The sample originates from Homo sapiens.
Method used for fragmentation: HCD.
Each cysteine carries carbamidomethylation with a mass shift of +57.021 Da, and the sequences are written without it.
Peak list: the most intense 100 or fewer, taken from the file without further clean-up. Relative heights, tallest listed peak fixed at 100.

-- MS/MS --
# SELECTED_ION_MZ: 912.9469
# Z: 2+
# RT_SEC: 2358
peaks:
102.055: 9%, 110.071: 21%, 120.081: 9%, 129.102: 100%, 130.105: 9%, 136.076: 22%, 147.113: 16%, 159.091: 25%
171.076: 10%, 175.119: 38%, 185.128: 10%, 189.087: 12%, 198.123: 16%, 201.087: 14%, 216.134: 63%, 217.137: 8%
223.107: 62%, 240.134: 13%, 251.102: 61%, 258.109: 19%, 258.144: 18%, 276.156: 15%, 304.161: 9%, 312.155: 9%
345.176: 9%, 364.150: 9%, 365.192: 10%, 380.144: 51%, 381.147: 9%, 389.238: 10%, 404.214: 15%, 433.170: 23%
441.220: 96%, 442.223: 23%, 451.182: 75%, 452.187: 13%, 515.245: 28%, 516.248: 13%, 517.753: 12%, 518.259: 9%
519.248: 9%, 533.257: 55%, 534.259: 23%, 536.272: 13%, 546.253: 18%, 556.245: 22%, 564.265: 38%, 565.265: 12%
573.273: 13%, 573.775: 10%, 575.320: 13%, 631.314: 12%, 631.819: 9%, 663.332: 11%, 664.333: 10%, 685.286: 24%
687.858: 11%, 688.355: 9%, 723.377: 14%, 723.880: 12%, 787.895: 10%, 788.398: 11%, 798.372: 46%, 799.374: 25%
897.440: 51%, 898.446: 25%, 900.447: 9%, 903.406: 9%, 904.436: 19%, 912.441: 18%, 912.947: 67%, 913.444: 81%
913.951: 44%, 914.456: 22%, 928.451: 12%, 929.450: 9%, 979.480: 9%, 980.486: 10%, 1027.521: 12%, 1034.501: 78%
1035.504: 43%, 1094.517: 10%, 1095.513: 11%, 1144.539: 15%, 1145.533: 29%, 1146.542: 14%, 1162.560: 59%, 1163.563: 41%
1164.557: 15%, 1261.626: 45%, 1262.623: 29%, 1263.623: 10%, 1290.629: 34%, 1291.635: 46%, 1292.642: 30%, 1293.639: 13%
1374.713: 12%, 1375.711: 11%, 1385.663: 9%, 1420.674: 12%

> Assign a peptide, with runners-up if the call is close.
1. SYEALVQHVIEDHER (0.99)

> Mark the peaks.
- y(3), 441.220
- precursor 2+ M+1, 913.444
- y(8), 1034.501
- b(4), 451.182
- precursor 2+, 912.947
- a(2), 223.107
- b(2), 251.102
- y(9), 1162.560
- b(3), 380.144
- y(7), 897.440
- y(6), 798.372
- y(10), 1261.626
- precursor 2+ M+2, 913.951
- y(8) M+1, 1035.504
- y(9) M+1, 1163.563
- b(5), 564.265
- y(1), 175.119
- y(10) M+1, 1262.623
- y(9)-NH3, 1145.533
- y(7) M+1, 898.446
- y(6) M+1, 799.374
- y(5), 685.286
- b(4)-H2O, 433.170
- y(3) M+1, 442.223
- y(4), 556.245
- imm. Y, 136.076
- precursor 2+ M+3, 914.456
- imm. H, 110.071
- precursor-NH3 2+, 904.436
- b(5)-H2O, 546.253
- y(9) M+2, 1164.557
- y(9)-H2O, 1144.539
- internal-EA, 201.087
- y(12) 2+, 723.377
- y(9)-NH3 M+1, 1146.542
- b(4) M+1, 452.187
- y(9)-NH3 2+, 573.273
- a(5), 536.272
- b(8), 928.451
- y(11), 1374.713
- b(9), 1027.521
- y(12) 2+ M+1, 723.880
- y(10) 2+, 631.314
- y(8) 2+, 517.753
- b(5) M+1, 565.265
- y(11) 2+, 687.858
- y(11) M+1, 1375.711
- y(13) 2+ M+1, 788.398
- b(6), 663.332
- y(13) 2+, 787.895
- y(10) M+2, 1263.623
- internal-AL, 185.128
- y(9)-NH3 2+ M+1, 573.775
- internal-VQH, 365.192
- y(8) 2+ M+1, 518.259
- y(11) 2+ M+1, 688.355
- b(3) M+1, 381.147
- internal-YEA, 364.150
- y(10) 2+ M+1, 631.819
- y(2), 304.161
- b(8) M+1, 929.450
- imm. E, 102.055

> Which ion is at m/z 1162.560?
Identity of m/z 1162.560: y(9) - the last 9 residues (QHVIEDHER), charge 1+.

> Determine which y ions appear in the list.
y1, y2, y3, y4, y5, y6, y7, y8, y9, y10, y11, y12 and y13.

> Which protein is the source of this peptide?
Activity-dependent neuroprotector homeobox protein (ADNP, Q9H2P0), residues 232 to 246.

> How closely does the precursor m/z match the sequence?
theoretical_mz=912.9474; error=-0.5 ppm.